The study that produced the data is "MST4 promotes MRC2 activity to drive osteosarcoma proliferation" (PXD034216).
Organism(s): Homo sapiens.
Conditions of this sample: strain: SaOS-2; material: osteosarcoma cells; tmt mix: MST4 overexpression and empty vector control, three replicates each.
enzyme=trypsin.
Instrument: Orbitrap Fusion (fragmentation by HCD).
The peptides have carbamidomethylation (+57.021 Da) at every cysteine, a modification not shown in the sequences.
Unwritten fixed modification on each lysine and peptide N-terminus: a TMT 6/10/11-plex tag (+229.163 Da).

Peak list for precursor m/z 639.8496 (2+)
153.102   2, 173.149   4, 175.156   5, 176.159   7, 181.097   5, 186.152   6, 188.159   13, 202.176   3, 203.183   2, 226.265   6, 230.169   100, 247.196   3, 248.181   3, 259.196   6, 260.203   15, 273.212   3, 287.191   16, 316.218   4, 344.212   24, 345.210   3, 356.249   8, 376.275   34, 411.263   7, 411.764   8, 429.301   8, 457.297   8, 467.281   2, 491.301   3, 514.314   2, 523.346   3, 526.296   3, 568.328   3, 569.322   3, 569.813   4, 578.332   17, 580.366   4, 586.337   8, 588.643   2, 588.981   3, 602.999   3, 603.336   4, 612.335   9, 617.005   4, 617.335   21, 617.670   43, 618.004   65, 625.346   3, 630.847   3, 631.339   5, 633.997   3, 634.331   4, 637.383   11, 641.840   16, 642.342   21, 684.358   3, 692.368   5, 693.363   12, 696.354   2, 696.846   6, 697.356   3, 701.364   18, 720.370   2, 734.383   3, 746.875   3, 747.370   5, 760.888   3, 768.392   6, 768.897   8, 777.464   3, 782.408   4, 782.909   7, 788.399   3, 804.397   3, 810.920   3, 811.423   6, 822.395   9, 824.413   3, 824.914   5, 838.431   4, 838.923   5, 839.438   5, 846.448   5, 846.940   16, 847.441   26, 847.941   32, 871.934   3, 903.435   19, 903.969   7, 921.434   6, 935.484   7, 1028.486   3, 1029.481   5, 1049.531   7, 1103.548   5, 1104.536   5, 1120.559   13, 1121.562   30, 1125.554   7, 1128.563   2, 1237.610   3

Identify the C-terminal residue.
Lysine, K.

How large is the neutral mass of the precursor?
1277.685 Da, calculated as (m/z − 1.00728) × 2.

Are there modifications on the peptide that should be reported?
Yes, it is modified: deamidation on N4.

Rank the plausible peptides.
NIEN(deam)SDK [0.99]

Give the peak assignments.
230.17  whole tag
316.22  a1
344.21  b1
376.28  y1
429.30  a2
457.30  b2
491.30  y2
568.33  b3-H2O
578.33  y3
586.34  b3
630.85  parent-H2O 2+
631.34  parent-NH3 2+
693.36  y4
701.36  b4
788.40  b5
804.40  y5-H2O
822.40  y5
935.48  y6

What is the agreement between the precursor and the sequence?
Compared with the calculated m/z (639.8507), the error amounts to -1.8 ppm.

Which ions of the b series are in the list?
b1, b2, b3, b4 and b5.

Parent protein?
BAG family molecular chaperone regulator 2 (BAG2, O95816), residues 180 to 186.

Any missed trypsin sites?
None present.